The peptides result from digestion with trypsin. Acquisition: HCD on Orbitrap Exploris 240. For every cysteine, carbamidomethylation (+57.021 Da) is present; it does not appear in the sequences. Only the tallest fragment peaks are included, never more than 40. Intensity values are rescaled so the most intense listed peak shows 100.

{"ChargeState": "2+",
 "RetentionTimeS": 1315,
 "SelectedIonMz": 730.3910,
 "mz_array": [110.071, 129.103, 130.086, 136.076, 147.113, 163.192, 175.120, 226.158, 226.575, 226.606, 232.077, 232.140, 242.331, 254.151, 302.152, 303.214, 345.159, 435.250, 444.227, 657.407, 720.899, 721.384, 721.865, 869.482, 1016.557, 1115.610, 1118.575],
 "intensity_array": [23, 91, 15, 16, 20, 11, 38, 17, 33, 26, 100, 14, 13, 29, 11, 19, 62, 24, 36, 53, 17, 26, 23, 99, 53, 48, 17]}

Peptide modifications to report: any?
No modification to report.

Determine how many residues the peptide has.
12 amino acid residues.

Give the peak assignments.
175.120 y1+ | 232.077 b2+ | 303.214 y2+ | 345.159 b3+ | 435.250 y7++ | 444.227 b4+ | 657.407 y5+ | 721.384 parent-H2O++ | 721.865 parent-NH3++ | 869.482 y7+ | 1016.557 y8+ | 1115.610 y9+

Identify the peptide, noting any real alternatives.
* ACIVFPDKPEKR 0.99